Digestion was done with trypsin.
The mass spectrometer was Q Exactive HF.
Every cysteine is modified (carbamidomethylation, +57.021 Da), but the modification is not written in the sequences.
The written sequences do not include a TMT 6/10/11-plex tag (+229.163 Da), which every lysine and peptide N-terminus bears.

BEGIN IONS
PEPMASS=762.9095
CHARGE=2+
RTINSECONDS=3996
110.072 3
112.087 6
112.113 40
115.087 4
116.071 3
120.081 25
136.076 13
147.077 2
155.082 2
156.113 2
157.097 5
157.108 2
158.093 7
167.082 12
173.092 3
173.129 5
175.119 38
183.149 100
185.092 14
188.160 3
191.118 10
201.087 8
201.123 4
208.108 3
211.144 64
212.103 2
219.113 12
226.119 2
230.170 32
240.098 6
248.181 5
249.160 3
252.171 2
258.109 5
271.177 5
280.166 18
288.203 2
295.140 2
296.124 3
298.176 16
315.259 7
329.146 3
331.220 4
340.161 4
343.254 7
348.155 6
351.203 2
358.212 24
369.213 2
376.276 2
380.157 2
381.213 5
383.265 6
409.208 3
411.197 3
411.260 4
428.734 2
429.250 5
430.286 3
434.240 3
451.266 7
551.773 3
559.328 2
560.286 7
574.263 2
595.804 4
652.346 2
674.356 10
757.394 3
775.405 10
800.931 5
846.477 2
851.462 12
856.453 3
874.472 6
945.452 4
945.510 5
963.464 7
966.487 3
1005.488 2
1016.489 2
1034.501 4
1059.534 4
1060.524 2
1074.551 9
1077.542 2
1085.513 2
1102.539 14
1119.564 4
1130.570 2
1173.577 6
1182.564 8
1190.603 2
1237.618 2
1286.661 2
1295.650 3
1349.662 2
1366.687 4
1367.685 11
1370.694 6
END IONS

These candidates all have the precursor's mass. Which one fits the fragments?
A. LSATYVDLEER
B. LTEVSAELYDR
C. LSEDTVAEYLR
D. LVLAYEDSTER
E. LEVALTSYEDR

C, peptide LSEDTVAEYLR. Matches among the b and y ions: 4 for A, 3 for B, 15 for C, 3 for D and 3 for E.

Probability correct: 99%
Ion assignments:
112.087	imm. R-NH3
136.076	imm. Y
157.108	y1-H2O
158.093	y1-NH3
175.119	y1
230.170	intact tag
271.177	y2-NH3
288.203	y2
315.259	a1
343.254	b1
430.286	b2
434.240	y3-NH3
451.266	y3
559.328	b3
674.356	b4
757.394	b5-H2O
775.405	b5
846.477	a6
851.462	y7
874.472	b6
945.510	b7
966.487	y8
1074.551	b8
1182.564	y10
1237.618	b9